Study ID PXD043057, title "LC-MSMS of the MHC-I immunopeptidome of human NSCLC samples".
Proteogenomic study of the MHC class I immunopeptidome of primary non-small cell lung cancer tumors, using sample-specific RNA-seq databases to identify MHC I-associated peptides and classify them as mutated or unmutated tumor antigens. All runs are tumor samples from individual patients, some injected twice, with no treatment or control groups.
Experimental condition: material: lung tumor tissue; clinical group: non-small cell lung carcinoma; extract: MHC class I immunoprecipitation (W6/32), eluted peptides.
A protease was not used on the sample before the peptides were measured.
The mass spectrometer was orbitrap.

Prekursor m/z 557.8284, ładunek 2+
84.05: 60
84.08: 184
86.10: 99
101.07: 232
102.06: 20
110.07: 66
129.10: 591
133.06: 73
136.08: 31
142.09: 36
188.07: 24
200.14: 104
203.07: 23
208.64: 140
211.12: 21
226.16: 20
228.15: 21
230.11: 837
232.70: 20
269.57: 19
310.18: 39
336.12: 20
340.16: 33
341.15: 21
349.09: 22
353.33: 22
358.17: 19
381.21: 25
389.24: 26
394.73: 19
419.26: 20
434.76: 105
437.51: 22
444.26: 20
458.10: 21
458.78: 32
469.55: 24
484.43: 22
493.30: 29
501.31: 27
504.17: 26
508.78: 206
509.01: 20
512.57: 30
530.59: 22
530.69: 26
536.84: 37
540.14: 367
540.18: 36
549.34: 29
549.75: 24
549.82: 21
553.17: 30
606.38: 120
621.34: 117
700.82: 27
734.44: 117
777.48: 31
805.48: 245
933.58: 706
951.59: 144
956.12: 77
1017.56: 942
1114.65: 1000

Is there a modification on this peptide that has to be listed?
No modification to report.

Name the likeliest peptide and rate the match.
ARHKIQAKY
How sure: almost certain, 99%
Close rivals: none

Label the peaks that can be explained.
m/z 310.18: y2
m/z 381.21: y3
m/z 444.26: y7^2
m/z 228.15: b2
m/z 493.30: b4
m/z 606.38: b5
m/z 734.44: b6
m/z 805.48: b7
m/z 933.58: b8
m/z 211.12: b2-NH3
m/z 394.73: b7-NH3^2
m/z 458.78: b8-NH3^2
m/z 777.48: a7
m/z 1114.65: parent
m/z 84.05: imm(Q-NH3)
m/z 84.08: imm(K-NH3)
m/z 86.10: imm(L/I)
m/z 101.07: imm(Q)
m/z 110.07: imm(H)
m/z 136.08: imm(Y)